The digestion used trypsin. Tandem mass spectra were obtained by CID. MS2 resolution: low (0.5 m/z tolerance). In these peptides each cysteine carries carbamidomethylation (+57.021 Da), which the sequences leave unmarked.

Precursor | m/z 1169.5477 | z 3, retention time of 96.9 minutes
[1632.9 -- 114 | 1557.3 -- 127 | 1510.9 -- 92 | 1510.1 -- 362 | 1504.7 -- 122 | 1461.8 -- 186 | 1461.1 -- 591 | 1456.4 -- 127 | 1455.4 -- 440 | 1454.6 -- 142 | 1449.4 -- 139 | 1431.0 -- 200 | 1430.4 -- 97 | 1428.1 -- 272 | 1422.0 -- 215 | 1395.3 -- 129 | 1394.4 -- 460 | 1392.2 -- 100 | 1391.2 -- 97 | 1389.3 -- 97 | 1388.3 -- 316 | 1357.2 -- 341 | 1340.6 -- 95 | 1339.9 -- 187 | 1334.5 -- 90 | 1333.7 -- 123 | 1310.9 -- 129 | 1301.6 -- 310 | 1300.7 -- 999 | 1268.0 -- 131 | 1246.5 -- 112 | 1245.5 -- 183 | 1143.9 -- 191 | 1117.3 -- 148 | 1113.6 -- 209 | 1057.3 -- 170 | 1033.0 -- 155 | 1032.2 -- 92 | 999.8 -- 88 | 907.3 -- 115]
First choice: IEFEQFLPMMQAISNNKDQ(+0.98)GGYEDFVEGLR
Est. probability: 15%
Also possible: IEFEQFLPMMQAISNN(+0.98)KDQGGYEDFVEGLR - 10%; IEFEQFLPMMQAISN(+0.98)NKDQGGYEDFVEGLR - 10%; IEFEQFLPMMQ(+0.98)AISNNKDQGGYEDFVEGLR - 5%
Same sequence; the site is what is uncertain.
Neutral mass: 3505.621 Da
Fragment matches for the first candidate: [(907.3, "b_7"), (1057.3, "y_19²⁺"), (1300.7, "y_23²⁺"), (1357.2, "y_24²⁺"), (1394.4, "b_24²⁺"), (1431.0, "y_25²⁺"), (1632.9, "y_28²⁺")]